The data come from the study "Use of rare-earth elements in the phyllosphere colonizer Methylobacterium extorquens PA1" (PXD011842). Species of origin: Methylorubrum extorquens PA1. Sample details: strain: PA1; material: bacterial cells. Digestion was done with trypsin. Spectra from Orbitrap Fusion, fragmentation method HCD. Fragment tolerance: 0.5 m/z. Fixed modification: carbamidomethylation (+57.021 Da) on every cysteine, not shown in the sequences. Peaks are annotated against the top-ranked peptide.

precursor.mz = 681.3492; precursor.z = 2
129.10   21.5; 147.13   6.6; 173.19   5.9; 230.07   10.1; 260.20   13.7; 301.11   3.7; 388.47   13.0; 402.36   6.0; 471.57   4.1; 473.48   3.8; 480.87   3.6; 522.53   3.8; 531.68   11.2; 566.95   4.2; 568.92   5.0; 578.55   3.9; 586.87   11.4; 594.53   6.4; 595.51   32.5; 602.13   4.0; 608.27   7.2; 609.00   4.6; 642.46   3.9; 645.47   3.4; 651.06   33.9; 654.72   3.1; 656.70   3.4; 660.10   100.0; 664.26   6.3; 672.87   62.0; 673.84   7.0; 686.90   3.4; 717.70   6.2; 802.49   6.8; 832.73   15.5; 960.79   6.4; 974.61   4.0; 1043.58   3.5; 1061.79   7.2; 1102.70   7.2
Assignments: 147.13 y1 +K, 260.20 y2 +L, 388.47 y3 +K, 717.70 y6 +EAE, 832.73 y7 +D, 960.79 y8 +K, 480.87 y8++, 1061.79 y9 +T, 531.68 y9++, 566.95 y10++ +A, 595.51 y11++ +G, 173.19 b1 +(carb)-E, 230.07 b2 +G, 301.11 b3 +A, 402.36 b4 +T, 645.47 b6 +KD, 974.61 b9 +EAE, 1102.70 b10 +K, 129.10 y1-H2O
Rank 1: (carb)-EGATKDEAEKLK
Reliability: fairly confident, 85%
Modified residues: carbamylation on the N-terminus
Formula: C56H96N16O23
Precursor mass error: +0.3 ppm
Taxon: Methylorubrum extorquens
Order taken from the database: E7-E9